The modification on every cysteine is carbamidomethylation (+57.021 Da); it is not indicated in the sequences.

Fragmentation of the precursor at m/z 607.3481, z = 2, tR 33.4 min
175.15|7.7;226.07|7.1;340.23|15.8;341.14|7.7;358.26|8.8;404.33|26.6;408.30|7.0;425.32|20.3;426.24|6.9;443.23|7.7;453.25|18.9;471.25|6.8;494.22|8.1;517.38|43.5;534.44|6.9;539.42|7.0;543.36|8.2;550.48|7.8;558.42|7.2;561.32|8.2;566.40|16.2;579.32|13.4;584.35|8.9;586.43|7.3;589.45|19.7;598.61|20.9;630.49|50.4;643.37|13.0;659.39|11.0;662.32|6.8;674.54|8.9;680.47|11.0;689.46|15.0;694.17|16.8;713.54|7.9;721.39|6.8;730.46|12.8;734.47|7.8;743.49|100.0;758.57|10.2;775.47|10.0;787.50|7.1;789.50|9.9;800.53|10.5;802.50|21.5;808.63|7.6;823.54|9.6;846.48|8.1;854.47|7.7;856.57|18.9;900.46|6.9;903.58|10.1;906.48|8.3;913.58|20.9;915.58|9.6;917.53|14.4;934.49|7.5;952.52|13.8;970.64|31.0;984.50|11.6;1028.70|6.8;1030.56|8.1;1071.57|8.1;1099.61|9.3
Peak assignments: y1+ +R = 175.15, y4+ +GAT = 404.33, y5+ +I = 517.38, y6+ +I = 630.49, y7+ +L = 743.49, y8+ +I = 856.57, y9+ +G = 913.58, y10+ +G = 970.64, b4+ = 358.26, b5+ +I = 471.25, b6+ +L = 584.35, b2-H2O+ = 226.07, b4-H2O+ = 340.23, b5-H2O+ = 453.25, b6-H2O+ = 566.40, b7-NH3+ = 680.47, a5+ = 443.23, precursor-H2O++ = 598.61
Possible peptides:
  ENGGILIIGATR, 99%
Formula: C52H92N16O17; Share of listed intensity explained: 48%; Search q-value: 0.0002; Measured neutral mass: 1212.682 Da; Order taken from the database: E1-N2, G9-T11

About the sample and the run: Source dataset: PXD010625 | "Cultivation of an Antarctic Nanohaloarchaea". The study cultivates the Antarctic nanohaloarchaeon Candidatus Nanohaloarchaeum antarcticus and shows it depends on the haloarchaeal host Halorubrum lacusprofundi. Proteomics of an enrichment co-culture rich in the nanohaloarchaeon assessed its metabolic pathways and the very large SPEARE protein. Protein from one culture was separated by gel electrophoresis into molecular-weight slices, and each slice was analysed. Proteolysis: trypsin. Acquisition instrument: Orbitrap Fusion Lumos. Low-resolution MS/MS; allow 0.5 m/z on fragment masses.